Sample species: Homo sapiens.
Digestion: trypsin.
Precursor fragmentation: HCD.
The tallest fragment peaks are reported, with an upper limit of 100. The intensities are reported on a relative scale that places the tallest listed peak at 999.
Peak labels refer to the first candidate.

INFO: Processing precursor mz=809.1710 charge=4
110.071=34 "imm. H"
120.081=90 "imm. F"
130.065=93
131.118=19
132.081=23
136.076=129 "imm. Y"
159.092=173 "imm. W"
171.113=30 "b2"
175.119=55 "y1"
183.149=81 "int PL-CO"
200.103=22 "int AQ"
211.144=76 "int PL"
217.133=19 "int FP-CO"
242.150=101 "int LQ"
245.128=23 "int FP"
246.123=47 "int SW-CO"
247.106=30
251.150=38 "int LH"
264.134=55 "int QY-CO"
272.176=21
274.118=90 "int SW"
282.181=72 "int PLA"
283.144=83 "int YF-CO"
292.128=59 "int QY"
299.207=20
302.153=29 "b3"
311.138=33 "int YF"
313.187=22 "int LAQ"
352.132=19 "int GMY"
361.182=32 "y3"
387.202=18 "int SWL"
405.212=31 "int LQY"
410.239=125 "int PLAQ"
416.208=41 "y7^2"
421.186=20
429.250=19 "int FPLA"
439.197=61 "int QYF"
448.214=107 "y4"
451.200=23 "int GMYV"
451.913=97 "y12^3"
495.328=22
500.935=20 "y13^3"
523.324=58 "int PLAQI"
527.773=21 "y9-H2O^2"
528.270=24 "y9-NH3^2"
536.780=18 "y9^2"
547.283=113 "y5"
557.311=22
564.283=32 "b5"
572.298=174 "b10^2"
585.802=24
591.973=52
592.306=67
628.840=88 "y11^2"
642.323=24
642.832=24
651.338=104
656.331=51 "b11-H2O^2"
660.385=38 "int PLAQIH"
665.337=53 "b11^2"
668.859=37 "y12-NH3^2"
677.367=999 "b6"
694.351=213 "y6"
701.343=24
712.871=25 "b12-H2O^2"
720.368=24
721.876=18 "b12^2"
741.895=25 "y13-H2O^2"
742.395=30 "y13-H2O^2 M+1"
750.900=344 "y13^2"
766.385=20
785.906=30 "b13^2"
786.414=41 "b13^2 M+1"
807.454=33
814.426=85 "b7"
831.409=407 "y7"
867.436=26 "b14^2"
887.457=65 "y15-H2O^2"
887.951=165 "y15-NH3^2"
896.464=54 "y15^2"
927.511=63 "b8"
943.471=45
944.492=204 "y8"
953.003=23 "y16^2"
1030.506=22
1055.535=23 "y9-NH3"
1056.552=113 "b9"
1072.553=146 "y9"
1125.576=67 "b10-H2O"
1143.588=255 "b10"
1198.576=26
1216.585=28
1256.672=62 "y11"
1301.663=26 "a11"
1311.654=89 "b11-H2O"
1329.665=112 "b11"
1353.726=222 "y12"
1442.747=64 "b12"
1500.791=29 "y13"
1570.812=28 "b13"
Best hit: IGMYVLHLESWLQYFPLAQIHFVSGER
Confidence in the match: 99%
Mods: none; Calculated monoisotopic mass: 3232.6532 Da; Precursor mass error: +0.5 ppm; Share of listed intensity explained: 90%; Measured neutral mass: 3232.655 Da; Order not fixed by the main ion series: I1-G2, Y4-V5, L17-A18, G25-E26